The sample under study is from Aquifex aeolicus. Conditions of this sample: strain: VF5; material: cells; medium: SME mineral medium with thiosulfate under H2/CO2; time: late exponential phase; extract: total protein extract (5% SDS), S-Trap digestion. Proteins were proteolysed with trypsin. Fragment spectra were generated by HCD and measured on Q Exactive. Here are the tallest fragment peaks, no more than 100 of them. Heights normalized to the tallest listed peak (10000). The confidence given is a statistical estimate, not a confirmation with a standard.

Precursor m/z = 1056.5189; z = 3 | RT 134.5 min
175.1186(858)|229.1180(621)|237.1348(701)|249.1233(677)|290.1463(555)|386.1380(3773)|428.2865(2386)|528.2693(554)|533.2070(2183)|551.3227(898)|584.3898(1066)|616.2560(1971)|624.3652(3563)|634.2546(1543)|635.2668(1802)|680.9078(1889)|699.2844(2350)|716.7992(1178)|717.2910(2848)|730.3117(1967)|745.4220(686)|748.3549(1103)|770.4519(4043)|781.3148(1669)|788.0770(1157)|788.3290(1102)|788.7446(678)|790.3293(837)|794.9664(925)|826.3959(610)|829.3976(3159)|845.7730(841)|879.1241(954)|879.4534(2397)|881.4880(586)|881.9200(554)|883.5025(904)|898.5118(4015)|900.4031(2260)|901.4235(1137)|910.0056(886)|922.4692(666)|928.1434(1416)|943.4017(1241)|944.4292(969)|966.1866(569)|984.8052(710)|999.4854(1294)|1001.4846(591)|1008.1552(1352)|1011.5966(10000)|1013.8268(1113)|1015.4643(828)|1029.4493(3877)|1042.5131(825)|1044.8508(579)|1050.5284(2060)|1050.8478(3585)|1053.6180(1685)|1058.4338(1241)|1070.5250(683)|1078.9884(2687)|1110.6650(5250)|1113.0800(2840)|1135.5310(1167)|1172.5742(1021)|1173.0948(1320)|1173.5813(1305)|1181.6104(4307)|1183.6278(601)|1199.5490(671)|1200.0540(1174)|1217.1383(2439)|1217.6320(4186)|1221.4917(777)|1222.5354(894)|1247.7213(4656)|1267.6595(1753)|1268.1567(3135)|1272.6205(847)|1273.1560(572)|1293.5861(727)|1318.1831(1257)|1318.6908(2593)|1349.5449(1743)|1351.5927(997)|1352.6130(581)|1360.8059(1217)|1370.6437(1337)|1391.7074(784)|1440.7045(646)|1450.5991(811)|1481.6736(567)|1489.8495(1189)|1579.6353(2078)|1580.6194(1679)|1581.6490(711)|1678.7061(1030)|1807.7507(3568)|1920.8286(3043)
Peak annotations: 229.1180 = internal-EV | 237.1348 = internal-HV | 249.1233 = internal-FT | 386.1380 = b3 | 428.2865 = y4 | 533.2070 = b4 | 584.3898 = y5 | 624.3652 = y11^2 | 634.2546 = b5 | 680.9078 = y12^2 | 716.7992 = b12-H2O^2 | 717.2910 = b6-H2O | 745.4220 = y13^2 | 770.4519 = y7 | 781.3148 = b13-H2O^2 | 788.3290 = b7-H2O | 790.3293 = b13^2 | 794.9664 = y14^2 | 881.4880 = y8-NH3 | 898.5118 = y8 | 910.0056 = y16^2 | 928.1434 = y24^3 | 943.4017 = b8 | 1011.5966 = y9 | 1029.4493 = b17^2 | 1050.5284 = parent-H2O^3 | 1050.8478 = parent-NH3^3 | 1058.4338 = b9 | 1078.9884 = b18^2 | 1110.6650 = y10 | 1113.0800 = y19^2 | 1135.5310 = b19^2 | 1173.0948 = y20-NH3^2 | 1181.6104 = y20^2 | 1199.5490 = b20^2 | 1200.0540 = b20^2 iso1 | 1217.1383 = y21^2 | 1217.6320 = y21^2 iso1 | 1221.4917 = b10 | 1247.7213 = y11 | 1267.6595 = y22^2 | 1268.1567 = y22^2 iso1 | 1318.1831 = y23^2 | 1318.6908 = y23^2 iso1 | 1349.5449 = b11 | 1360.8059 = y12 | 1370.6437 = b23^2 | 1391.7074 = y24^2 | 1450.5991 = b12 | 1489.8495 = y13 | 1579.6353 = b13 | 1678.7061 = b14 | 1807.7507 = b15 | 1920.8286 = b16
Possible peptides:
1. C[Pyro-carbamidomethyl]EIFTTAHDYQTEVEIHVLQGERPLAK	70%
2. something unlisted	30%